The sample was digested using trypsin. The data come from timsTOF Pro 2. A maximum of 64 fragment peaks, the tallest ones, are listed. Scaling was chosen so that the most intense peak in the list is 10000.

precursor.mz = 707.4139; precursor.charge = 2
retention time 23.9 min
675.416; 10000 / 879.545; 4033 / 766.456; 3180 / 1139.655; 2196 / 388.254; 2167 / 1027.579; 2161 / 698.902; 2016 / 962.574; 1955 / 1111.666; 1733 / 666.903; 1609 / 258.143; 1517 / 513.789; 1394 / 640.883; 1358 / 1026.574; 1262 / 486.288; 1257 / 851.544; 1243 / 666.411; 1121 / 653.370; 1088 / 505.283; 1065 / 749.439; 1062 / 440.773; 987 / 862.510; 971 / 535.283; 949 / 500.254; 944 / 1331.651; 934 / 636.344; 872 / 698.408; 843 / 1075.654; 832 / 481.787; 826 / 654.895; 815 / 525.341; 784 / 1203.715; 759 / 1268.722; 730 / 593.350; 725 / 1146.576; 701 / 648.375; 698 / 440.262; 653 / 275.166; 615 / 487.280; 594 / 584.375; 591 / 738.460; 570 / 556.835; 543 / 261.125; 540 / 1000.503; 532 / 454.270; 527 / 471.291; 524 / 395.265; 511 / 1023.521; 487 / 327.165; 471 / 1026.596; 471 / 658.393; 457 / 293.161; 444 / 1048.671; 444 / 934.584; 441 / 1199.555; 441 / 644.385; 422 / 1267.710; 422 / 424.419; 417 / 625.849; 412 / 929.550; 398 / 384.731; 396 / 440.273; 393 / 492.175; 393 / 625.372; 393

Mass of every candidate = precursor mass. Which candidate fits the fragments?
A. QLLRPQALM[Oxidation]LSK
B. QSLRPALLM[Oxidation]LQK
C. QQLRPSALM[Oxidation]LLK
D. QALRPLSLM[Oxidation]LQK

Answer: B (QSLRPALLM[Oxidation]LQK).

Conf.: very high
Identified fragments:
  675.416 precursor-CH4SO++
  879.545 b(8)+
  766.456 b(7)+
  1139.655 b(10)+
  388.254 y(3)+
  698.902 precursor-NH3++
  962.574 b(9)-CH4SO+
  1111.666 a(10)+
  258.143 y(2)-NH3+
  513.789 b(9)++
  1026.574 b(9)+
  851.544 a(8)+
  653.370 b(6)+
  505.283 b(9)-NH3++
  749.439 b(7)-NH3+
  862.510 b(8)-NH3+
  535.283 y(4)+
  636.344 b(6)-NH3+
  698.408 precursor-H2O++
  1075.654 b(10)-CH4SO+
  1203.715 b(11)-CH4SO+
  1268.722 y(11)-NH3+
  648.375 y(5)+
  275.166 y(2)+
  584.375 y(5)-CH4SO+
  738.460 a(7)+
  261.125 int(LM[Oxidation])
  471.291 y(4)-CH4SO+
  395.265 int(PALL)
  1267.710 b(11)+
  625.849 b(11)-NH3++
  929.550 y(8)+
  440.273 b(8)++
  625.372 a(6)+